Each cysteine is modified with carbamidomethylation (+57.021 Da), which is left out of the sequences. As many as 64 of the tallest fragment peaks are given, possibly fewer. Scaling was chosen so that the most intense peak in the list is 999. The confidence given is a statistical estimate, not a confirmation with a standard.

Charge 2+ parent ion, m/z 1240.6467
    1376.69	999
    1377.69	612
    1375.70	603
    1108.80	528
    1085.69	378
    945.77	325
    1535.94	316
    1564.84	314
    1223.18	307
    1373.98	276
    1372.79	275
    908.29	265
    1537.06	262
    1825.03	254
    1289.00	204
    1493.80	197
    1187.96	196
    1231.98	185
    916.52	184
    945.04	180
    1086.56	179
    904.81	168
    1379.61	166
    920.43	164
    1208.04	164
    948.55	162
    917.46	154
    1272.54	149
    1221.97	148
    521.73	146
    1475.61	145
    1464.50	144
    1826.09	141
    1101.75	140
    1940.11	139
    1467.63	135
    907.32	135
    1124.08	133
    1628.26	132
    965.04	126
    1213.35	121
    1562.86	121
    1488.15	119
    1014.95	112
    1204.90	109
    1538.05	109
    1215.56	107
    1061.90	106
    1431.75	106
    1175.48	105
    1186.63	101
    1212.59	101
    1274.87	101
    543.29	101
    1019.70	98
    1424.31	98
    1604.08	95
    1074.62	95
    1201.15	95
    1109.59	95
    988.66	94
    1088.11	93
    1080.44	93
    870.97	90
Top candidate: KLEGIDFLGQGTIYPDIVESGTK - fairly high, 90%
Formula: C112H178N26O37
Precursor mass error: -2.3 ppm
Explained intensity: 29%
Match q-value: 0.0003
Measured neutral mass: 2479.279 Da
Order not fixed by the main ion series: K1-I5, F7-L8, G9-Q10, G11-I13, P15-K23
Peak identities: y10 (1108.80) | y9 (945.77) | b14 (1535.94) | y15 (1564.84) | b13 isotope (1373.98) | b13 (1372.79) | b14 isotope (1537.06) | y17 (1825.03) | precursor-H2O++ (1231.98) | b8 (916.52) | y13 (1379.61) | y17 isotope (1826.09) | b10 (1101.75) | y18 (1940.11)

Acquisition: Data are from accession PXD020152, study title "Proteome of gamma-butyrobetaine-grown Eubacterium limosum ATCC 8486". organism=Eubacterium limosum. Experimental condition: strain: ATCC 8486; genome: CP019962.1; material: cells; treatment: gamma-butyrobetaine as growth substrate; dose: 50 mM; medium: defined anaerobic low salt medium. Proteins were proteolysed with trypsin. The mass spectrometer used for acquisition was Orbitrap Fusion. Low-resolution MS/MS; allow 0.5 m/z on fragment masses.